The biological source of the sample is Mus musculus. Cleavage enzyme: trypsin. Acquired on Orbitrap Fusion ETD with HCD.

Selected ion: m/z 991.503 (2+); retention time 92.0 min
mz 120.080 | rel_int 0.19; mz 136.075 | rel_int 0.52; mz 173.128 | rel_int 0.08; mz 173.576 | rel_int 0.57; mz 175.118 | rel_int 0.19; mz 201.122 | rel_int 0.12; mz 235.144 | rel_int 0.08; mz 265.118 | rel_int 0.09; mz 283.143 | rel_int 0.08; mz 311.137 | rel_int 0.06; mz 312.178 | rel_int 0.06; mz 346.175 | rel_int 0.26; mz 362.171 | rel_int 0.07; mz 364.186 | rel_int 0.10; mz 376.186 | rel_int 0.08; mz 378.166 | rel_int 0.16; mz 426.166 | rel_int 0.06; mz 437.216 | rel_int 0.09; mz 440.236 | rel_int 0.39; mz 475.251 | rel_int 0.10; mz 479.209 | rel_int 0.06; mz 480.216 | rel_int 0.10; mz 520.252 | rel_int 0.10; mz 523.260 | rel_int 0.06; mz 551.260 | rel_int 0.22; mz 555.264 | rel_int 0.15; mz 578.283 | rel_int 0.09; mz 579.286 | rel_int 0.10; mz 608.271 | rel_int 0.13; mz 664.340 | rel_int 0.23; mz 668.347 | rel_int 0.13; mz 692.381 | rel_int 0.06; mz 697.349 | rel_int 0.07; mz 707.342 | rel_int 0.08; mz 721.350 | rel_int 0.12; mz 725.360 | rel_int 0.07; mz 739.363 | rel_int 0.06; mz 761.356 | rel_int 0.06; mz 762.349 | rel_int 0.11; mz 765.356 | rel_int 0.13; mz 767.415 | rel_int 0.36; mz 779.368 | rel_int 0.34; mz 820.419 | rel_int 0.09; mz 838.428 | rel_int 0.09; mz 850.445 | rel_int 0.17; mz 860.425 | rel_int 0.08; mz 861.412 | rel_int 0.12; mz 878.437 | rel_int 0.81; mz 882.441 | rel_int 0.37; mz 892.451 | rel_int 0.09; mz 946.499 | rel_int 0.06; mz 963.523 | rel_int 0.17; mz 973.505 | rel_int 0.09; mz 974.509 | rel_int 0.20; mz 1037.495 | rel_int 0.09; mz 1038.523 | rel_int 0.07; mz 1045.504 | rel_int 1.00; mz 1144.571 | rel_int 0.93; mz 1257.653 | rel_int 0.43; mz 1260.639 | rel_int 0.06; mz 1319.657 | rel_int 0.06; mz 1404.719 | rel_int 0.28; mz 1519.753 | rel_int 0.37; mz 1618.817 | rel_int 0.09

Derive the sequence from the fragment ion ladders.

The precursor ion (m/z 991.503, charge 2+) has a neutral mass of 1980.991 Da.

y series from the C-terminal end, starting value H2O + H+ (19.018):
y1 175.118: +156.100 = R
y2 312.178: +137.060 = H
y3 440.236: +128.058 = Q
y4 555.264: +115.028 = D
y5 668.347: +113.083 = L/I
y6 767.415: +99.068 = V
y7 882.441: +115.026 = D
y8 1045.504: +163.063 = Y
y9 1144.571: +99.067 = V
y10 1257.653: +113.082 = L/I
y11 1404.719: +147.066 = F
y12 1519.753: +115.034 = D
y13 1618.817: +99.064 = V
From: last y ion; to: whole peptide (MH+); difference: 363.18 = residues not identified by this step

Series: b; read from: N-terminus; start: a proton (1.007):
b2 201.122: +200.115 = maybe L/I + S, or T + V; order not shown
b3 364.186: +163.064 = Y
b5 578.283: +214.097 = maybe D + V; order not shown
b6 725.360: +147.077 = F
b7 838.428: +113.068 = L/I

Together the steps give [gap 200.115]YVDFLVYDVLDQHR, with each open stretch written as its mass. Any L could be I.

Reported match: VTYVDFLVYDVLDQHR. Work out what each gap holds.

200.115 = VT (calculated 200.116)
Whole peptide: calculated 1980.995 Da, measured 1980.991.

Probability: 0.99
Identified fragments: y1 (175.118); y2 (312.178); y3 (440.236); y4 (555.264); y5 (668.347); y6 (767.415); y7 (882.441); y8 (1045.504); y8²⁺ (523.260); y9 (1144.571); y10 (1257.653); y11 (1404.719); y12 (1519.753); y13 (1618.817); b2 (201.122); b3 (364.186); b5 (578.283); b6 (725.360); b7 (838.428); b3-H2O (346.175); b6-H2O (707.342); b7-H2O (820.419); a2 (173.128); int TY (265.118); int VDF (362.171); int DFL (376.186); int YVD (378.166); int VDFL (475.251); F immonium (120.080); Y immonium (136.075)